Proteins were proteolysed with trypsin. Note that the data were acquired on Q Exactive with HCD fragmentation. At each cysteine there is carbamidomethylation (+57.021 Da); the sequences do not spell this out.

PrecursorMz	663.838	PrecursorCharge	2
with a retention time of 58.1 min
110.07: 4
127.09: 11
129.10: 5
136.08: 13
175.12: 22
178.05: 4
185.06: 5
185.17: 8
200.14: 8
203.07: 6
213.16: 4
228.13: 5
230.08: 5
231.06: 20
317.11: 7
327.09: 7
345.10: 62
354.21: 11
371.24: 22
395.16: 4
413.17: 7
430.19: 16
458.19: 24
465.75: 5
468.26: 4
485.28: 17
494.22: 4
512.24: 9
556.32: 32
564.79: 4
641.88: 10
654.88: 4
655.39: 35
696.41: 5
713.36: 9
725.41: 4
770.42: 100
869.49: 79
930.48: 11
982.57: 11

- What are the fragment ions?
  y1	175.12
internal LV-CO	185.17
internal NL-CO	200.14
a2	203.07
internal LV	213.16
internal NL	228.13
internal DN	230.08
b2	231.06
a3	317.11
b3-H2O	327.09
b3	345.10
y3-NH3	354.21
y3	371.24
a4	430.19
b4	458.19
y4-NH3	468.26
y4	485.28
y5	556.32
y6	655.39
y7	770.42
y8	869.49
y9	982.57

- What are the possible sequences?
  1) DDNLVDVANPVR, 0.99

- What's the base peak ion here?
  Ion: y7. m/z: 770.42. Corresponds to the last 7 residues (DVANPVR), charge 1+.

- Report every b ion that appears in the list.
  b2, b3 and b4.

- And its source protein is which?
  Probable GTP 3',8-cyclase (moaA, A0A2L1C9F3), residues 264 to 275.

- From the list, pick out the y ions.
  y1, y3, y4, y5, y6, y7, y8 and y9.